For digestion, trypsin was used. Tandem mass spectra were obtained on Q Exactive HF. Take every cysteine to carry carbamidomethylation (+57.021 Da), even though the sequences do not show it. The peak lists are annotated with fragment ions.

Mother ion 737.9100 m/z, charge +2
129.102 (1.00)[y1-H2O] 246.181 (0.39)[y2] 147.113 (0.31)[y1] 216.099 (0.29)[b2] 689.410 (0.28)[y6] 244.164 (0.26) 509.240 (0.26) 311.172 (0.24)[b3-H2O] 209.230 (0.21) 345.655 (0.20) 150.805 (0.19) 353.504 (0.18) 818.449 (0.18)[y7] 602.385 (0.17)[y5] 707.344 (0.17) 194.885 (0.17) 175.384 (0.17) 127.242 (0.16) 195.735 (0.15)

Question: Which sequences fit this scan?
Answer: {"QSINTIESLKDVK": "very high, 99%"}

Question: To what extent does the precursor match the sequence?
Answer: Calculation gives m/z 737.9092, hence an error of +1.1 ppm.

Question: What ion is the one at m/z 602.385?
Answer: The m/z 602.385 peak is y5, meaning the last 5 residues (LKDVK), charge 1+.

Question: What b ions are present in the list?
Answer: b2.

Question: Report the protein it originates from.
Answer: Exocyst complex component 3 (EXOC3, O60645), residues 88 to 100.